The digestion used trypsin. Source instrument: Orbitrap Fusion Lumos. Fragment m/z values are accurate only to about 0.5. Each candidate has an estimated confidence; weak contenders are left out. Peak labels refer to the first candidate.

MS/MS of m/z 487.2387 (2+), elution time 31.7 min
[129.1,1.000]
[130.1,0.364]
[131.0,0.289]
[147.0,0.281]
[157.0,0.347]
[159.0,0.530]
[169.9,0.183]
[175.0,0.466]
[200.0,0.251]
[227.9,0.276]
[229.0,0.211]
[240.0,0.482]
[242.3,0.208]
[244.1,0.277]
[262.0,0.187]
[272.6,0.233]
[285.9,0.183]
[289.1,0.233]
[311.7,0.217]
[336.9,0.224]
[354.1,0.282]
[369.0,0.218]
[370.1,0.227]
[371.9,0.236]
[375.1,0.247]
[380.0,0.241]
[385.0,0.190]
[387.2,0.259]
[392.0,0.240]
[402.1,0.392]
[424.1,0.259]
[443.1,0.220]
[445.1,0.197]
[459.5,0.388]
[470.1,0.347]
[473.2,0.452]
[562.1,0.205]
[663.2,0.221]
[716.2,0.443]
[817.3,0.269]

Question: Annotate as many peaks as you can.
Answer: y1-18 (157.0), y1 (175.0), b2-18 (240.0), y2 (289.1), b3-18 (354.1), y3 (402.1), y4 (473.2), y6 (716.2)

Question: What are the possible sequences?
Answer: EQNEALNR (0.99)

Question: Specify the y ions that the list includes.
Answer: y1, y2, y3, y4 and y6.

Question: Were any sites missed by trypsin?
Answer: Missed sites: 0.

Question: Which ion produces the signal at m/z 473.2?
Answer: Assignment for m/z 473.2: y4, i.e. the last 4 residues (ALNR), charge 1+.

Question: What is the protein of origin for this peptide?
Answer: FYVE and coiled-coil domain-containing protein 1 (FYCO1, Q9BQS8), residues 832 to 839.